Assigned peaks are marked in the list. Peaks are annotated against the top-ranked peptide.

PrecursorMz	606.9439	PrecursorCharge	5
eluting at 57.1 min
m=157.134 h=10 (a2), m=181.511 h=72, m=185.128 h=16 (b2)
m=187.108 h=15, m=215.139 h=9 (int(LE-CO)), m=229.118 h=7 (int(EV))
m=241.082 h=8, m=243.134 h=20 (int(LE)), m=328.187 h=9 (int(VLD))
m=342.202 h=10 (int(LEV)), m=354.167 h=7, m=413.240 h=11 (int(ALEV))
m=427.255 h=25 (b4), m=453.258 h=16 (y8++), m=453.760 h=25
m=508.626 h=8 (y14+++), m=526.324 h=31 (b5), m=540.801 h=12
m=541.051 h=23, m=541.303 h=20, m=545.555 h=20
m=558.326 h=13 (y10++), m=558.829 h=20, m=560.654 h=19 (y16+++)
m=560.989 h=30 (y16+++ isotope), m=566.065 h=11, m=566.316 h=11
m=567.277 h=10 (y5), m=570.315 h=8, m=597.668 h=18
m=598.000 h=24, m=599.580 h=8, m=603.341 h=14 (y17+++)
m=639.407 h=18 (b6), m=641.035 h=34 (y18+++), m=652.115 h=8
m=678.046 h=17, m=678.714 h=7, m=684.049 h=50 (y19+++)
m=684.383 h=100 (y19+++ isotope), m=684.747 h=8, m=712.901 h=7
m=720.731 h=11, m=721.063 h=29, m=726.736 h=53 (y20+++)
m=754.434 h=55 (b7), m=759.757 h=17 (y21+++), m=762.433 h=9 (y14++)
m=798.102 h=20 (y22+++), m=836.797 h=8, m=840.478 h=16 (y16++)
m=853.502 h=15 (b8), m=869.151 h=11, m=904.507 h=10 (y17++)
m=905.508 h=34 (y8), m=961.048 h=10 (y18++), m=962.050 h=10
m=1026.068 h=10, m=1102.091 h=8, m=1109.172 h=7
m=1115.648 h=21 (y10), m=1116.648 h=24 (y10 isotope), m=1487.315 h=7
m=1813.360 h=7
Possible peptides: {"LALEVLDVQELQGVAHSIPLPIKGEAYK": "very high"}
Bonds covered: 14 of 27 | Residues the ladder does not order: L1-A2, L3-E4, G13-V14, A15-I18, P19-L20, P21-K23, G24-K28

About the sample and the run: organism=Chlamydomonas reinhardtii. Peptides were produced with trypsin as the protease. The mass spectrometer was Orbitrap Eclipse.